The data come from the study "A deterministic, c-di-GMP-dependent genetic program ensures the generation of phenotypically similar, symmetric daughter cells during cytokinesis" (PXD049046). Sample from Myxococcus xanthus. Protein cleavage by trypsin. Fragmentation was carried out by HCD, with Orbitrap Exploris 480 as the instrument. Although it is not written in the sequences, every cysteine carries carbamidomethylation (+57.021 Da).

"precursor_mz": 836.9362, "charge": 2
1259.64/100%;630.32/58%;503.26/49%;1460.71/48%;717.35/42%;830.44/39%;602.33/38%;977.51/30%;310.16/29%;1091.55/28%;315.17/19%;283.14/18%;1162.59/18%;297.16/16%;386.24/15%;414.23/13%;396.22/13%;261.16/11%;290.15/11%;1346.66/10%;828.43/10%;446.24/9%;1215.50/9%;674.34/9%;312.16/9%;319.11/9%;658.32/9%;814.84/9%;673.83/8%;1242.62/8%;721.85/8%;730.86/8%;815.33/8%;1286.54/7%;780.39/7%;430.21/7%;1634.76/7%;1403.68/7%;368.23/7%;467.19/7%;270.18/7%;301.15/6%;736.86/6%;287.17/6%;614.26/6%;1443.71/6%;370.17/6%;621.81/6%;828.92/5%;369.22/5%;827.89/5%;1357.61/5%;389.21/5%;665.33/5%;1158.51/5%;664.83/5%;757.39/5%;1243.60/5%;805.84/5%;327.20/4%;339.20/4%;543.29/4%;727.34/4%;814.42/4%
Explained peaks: y2 +NK 261.16; y4 +GA 389.21; y5 +G 446.24; y6 +G 503.26; y7 +V 602.33; y8 +D 717.35; y9 +L 830.44; y10 +F 977.51; y11 +N 1091.55; y12 +A 1162.59; y13 +P 1259.64; y13^2 630.32; y14 +S 1346.66; y16 +GG 1460.71; y16^2 730.86; y17^2 +V 780.39; b3 +LVG 270.18; b4 +G 327.20; b5 +S 414.23; y3-NH3 315.17; y13-NH3 1242.62; y13-NH3^2 621.81; y14-H2O^2 664.83; y16-H2O^2 721.85; b5-H2O 396.22; a5 386.24; int PAN 283.14; int VGGS 301.15; int SPAN 370.17; int PANF 430.21; int PANFL 543.29; int PANFLD 658.32; y14-H2O^2 isotope 665.33
ID: LVGGSPANFLDVGGGANK
Probability correct: 99%
Could also be: -
Mods: none; Calculated mass: 1671.8580 Da; Error: -0.1 ppm; Matched intensity: 73%; Bonds covered: 15 of 17; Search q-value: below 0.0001; Protein match: Succinate--CoA ligase [ADP-forming] subunit beta (sucC, Q1D6I9); Taxon: Myxococcus xanthus; Neutral mass: 1671.858 Da; Order not shown by the fragments: G15-A16, N17-K18